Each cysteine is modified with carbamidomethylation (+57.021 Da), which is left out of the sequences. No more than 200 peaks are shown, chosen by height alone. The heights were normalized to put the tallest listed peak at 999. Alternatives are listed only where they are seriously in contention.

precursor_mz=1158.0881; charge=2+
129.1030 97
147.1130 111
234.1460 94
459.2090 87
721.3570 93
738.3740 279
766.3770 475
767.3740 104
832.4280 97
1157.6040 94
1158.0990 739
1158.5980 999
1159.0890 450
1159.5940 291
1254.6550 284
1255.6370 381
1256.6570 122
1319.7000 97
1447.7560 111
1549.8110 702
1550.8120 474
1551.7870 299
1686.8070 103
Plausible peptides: {"ISEEVAHPETLLQFCVEVSK": "probable, 90%"}
PTMs: only the fixed ones
Elemental formula: C102H163N25O34S
Theoretical neutral mass: 2314.1515 Da
Error: +4.4 ppm
Backbone bonds with an ion: 7 of 19
Neutral mass: 2314.162 Da
Order not fixed by the main ion series: I1-E4, V5-H7, P8-L12, C15-V18
Fragment assignments: 129.10 y1-H2O, 147.11 y1, 234.15 y2, 459.21 b4, 721.36 y6, 766.38 b7, 767.37 b7 isotope, 1319.70 b12, 1447.76 b13, 1549.81 y13, 1550.81 y13 isotope

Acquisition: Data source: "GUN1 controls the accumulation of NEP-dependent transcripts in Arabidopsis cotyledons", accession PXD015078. The sample was prepared from Arabidopsis thaliana. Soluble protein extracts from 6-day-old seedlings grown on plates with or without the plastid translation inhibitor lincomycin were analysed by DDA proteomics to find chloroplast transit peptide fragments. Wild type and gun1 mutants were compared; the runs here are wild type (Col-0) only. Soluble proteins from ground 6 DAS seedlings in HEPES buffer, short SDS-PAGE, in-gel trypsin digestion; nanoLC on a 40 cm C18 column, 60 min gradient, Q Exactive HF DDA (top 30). Sample conditions: strain: Col-0; genotype: wild type; material: seedlings (cotyledons); treatment: lincomycin; time: 6 days after sowing; extract: soluble protein fraction. Enzyme used for proteolysis: trypsin.